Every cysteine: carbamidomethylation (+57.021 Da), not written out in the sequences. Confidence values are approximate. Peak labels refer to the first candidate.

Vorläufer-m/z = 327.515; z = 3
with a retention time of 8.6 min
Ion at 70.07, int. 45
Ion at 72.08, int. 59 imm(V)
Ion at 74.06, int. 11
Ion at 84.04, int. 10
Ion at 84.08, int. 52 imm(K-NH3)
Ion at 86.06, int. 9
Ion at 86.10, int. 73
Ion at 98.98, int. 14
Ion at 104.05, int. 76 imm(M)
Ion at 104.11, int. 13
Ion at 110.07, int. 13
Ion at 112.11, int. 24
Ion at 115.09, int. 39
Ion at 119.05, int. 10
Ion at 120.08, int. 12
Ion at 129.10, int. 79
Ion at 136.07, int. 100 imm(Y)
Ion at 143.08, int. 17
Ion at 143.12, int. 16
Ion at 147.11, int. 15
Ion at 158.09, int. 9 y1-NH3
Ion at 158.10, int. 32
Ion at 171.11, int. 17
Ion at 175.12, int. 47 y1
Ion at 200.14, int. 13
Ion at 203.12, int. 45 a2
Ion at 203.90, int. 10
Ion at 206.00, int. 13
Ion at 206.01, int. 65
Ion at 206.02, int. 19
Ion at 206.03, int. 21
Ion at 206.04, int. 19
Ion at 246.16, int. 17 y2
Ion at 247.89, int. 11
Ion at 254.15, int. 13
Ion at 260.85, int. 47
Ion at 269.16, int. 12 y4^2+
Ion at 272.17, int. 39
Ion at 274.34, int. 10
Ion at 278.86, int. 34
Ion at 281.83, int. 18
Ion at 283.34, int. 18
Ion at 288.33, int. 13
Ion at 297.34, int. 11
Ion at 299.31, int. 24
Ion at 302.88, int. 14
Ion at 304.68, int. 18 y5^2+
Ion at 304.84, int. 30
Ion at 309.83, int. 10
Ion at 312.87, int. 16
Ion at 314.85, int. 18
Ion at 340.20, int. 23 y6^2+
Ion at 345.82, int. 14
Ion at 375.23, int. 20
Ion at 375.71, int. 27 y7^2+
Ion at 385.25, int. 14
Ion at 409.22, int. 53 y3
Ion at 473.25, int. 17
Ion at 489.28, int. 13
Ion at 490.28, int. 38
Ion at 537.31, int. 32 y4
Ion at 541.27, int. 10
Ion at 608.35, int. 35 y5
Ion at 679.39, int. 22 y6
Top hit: MVAAAKYAR (prob. 0.99)
Monoisotopic mass: 979.5273 Da
Cleavages seen: 7 of 8
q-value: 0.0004
Protein match: ATP synthase F(1) complex subunit gamma, mitochondrial (Atp5f1c, Q91VR2)
Residues: 50-58
Organism: Mus musculus
Observed mass: 979.523 Da
Stretches of unproven order: M1-V2

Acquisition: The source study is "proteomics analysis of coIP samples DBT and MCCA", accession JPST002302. The origin of the sample is Mus musculus. Recorded for this sample: genotype: wild type; treatment: anti-DBT antibody pull-down. The proteins underwent trypsin digestion. The instrument was Q Exactive, and the fragmentation method was HCD.